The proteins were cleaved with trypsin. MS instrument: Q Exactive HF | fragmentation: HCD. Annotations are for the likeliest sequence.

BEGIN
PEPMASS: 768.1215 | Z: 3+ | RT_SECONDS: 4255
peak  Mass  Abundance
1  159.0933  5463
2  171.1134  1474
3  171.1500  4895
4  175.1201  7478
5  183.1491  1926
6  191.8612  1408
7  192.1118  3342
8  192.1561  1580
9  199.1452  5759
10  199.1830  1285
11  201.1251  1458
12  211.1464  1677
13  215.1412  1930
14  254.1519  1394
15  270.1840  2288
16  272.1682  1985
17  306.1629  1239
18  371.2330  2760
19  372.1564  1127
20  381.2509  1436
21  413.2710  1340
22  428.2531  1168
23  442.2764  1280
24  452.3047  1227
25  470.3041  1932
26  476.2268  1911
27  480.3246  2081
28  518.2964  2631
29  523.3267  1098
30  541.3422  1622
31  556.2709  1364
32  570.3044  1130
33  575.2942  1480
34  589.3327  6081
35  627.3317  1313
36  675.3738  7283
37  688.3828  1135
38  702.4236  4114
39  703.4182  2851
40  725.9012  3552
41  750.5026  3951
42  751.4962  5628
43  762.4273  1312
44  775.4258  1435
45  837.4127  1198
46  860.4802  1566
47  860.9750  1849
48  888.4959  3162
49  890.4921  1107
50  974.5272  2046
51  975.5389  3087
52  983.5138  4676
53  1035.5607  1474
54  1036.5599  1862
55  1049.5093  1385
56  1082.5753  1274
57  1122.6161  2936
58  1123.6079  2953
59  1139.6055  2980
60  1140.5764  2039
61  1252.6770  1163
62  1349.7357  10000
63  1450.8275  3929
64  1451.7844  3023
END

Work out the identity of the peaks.
y1 +R 175.12
y3 +WD 476.23
y4 +V 575.29
y5 +L 688.38
y8 +GTH 983.51
y9 +V 1082.58
y10 +G 1139.61
y10^2+ 570.30
y11 +L 1252.68
y12 +P 1349.74
y12^2+ 675.37
y13^2+ +T 725.90
y14^2+ +V 775.43
y16^2+ +GL 860.48
b2 +VV 199.15
b4 +IT 413.27
b5 +G 470.30
a2 171.15
parent-NH3^3+ 762.43
int. GI 171.11
int. PL-CO 183.15
int. VT 201.13
int. PL 211.15
int. IT 215.14
int. GLV 270.18
int. VITG 371.23
Imm-W 159.09
y16^2+ isotope 860.98

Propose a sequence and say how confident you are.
{"VVITGIGLVTPLGVGTHLVWDR": "99%"}
Probably co-isolated: GTC(cam)NYYANAYSFWLATIER (3+), giving y4 518.30, y5 589.33, y7 888.50, y8 1035.56